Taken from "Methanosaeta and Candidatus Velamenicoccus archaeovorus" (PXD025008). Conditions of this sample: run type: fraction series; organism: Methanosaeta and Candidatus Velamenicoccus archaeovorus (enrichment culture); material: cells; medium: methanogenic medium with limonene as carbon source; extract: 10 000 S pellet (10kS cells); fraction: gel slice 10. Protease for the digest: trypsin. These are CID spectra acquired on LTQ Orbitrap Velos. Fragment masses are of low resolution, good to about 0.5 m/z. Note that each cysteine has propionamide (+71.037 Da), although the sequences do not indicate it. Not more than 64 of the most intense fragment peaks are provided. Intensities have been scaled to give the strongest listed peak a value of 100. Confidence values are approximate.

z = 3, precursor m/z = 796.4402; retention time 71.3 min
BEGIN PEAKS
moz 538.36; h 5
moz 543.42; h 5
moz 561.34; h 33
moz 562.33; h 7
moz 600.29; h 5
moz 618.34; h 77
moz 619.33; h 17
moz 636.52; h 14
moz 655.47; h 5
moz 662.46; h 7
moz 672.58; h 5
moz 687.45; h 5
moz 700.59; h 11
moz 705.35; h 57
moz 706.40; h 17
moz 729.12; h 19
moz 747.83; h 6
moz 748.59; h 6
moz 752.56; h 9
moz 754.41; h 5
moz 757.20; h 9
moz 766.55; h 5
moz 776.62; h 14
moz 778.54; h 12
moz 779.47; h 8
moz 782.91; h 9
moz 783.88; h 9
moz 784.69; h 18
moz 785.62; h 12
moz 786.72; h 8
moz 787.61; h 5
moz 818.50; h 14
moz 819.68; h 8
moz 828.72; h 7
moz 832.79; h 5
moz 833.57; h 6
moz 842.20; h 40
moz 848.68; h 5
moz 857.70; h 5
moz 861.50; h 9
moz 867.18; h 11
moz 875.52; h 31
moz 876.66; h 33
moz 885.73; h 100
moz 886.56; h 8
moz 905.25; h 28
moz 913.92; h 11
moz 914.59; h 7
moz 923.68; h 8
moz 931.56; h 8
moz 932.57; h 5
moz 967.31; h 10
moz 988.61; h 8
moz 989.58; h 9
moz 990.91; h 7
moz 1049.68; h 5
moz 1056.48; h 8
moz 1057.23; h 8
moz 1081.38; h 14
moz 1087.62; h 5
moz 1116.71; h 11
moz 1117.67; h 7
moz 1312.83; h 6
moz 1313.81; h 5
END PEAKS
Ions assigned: 561.34: y5, 618.34: y6 +G, 705.35: y7 +S, 818.50: y8 +I, 875.52: y9 +G, 636.52: y13^2+, 729.12: y15^2+ +GK, 867.18: y17^2+ +EF, 923.68: y18^2+ +L, 967.31: y19^2+ +S, 1081.38: y21^2+ +DL, 655.47: b6, 931.56: b8 +EF, 1116.71: b10 +GK, 757.20: b14^2+, 842.20: b16^2+ +GI, 885.73: b17^2+ +S, 543.42: y5-H2O, 600.29: y6-H2O, 687.45: y7-H2O, 766.55: b7-H2O, 776.62: b15-H2O^2+, 876.66: b17-H2O^2+, 905.25: b18-H2O^2+, 700.59: y14^2+ or b13^2+, 562.33: y5 13C, 619.33: y6 13C, 706.40: y7 13C, 819.68: y8 13C, 932.57: b8 13C, 1117.67: b10 13C
Potential peptides:
- IIDLSLEFGKP[Oxidation]VALGISGPGMTR (prob. 90%)
Calculated monoisotopic mass: 2386.2930 Da | Error: +2.4 ppm | Matched intensity: 72% | Bonds covered: 11 of 22 | Measured neutral mass: 2386.299 Da